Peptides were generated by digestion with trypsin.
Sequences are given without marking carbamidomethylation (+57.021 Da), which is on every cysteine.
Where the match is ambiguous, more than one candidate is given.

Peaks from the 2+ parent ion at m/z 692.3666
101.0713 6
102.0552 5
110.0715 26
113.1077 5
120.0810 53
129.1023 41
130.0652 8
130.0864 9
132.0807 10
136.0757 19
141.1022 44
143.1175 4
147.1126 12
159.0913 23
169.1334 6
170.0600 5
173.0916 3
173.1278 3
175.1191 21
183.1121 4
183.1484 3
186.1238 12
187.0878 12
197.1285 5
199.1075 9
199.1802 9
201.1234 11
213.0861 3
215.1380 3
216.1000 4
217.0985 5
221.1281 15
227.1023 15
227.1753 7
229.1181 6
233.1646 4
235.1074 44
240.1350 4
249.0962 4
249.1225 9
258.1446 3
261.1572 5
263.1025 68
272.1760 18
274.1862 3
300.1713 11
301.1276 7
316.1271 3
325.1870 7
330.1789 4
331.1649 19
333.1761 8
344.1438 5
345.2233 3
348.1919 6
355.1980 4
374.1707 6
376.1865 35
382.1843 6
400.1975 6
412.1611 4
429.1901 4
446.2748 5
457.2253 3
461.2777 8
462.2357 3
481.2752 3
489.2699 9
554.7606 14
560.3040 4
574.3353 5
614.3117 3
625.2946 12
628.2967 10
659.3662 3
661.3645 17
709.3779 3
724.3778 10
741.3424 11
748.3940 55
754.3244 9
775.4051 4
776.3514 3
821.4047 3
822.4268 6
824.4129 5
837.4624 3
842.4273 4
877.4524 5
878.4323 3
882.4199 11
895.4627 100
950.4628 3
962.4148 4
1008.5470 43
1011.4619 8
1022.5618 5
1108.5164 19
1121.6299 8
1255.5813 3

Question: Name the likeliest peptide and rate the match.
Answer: N[Deamidated]FLLFSSQTAVR (prob. 98%)

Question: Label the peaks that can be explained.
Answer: 895.46 (y8) | 263.10 (b2) | 748.39 (y7) | 120.08 (Imm-F) | 235.11 (a2) | 1008.55 (y9) | 376.19 (b3) | 175.12 (y1) | 661.36 (y6) | 199.18 (internal-LL-CO) | 489.27 (b4) | 461.28 (a4) | 1121.63 (y10) | 227.18 (internal-LL) | 348.19 (a3) | 101.07 (Imm-Q) | 574.34 (y5) | 877.45 (y8-H2O) | 446.27 (y4) | 261.16 (internal-FL) | 233.16 (internal-FL-CO) | 216.10 (internal-SQ) | 274.19 (y2) | 345.22 (y3) | 173.09 (internal-TA) | 878.43 (y8-NH3)

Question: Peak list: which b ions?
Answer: b2, b3 and b4.

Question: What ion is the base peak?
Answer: Peak at m/z 895.4627, assigned y8: the last 8 residues (FSSQTAVR), charge 1+.